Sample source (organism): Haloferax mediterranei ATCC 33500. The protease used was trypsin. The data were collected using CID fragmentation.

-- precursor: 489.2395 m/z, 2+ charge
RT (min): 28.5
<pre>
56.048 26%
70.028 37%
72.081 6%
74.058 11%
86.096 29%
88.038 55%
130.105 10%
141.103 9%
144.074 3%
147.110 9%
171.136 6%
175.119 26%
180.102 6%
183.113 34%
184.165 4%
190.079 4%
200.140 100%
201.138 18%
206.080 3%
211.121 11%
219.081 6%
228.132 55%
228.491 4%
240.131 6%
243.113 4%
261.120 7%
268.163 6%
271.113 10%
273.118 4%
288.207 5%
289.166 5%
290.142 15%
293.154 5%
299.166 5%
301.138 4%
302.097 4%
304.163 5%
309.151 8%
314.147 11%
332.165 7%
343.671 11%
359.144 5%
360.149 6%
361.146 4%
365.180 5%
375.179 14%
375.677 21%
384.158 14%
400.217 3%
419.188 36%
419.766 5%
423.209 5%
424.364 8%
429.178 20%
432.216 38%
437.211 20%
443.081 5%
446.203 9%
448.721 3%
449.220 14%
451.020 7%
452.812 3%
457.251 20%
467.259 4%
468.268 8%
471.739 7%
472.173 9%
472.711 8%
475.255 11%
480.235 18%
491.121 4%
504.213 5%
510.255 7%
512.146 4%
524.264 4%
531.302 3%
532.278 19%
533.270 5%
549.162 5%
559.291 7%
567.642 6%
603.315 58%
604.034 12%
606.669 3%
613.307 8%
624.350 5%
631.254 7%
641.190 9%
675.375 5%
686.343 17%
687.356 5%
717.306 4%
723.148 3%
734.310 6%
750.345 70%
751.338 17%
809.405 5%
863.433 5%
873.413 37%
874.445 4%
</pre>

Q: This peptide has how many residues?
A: A total of 8 residues.

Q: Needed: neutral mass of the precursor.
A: (m/z − 1.00728) × 2 = 976.464 Da.

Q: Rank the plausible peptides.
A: NLM[+15.9949]AIEDR
Assignment confidence: 0.99
Also possible: none

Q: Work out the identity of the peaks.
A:
imm(L/I)	86.096
y1	175.119
a2	200.140
int. M[+15.9949]A	219.081
b2	228.132
y2-NH3	273.118
y2	290.142
y5-H2O²⁺	293.154
int. LM[+15.9949]A	332.165
y6²⁺	375.677
y7-CH4SO²⁺	400.217
y3	419.188
y7-H2O²⁺	423.209
b4-NH3	429.178
y7²⁺	432.216
b4	446.203
precursor-H2O²⁺	480.235
y4	532.278
b5	559.291
y5	603.315
y6-CH4SO	686.343
y6	750.345
y7	863.433

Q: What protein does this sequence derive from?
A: A-type ATP synthase subunit D (atpD, I3R1D4), residues 11 to 18.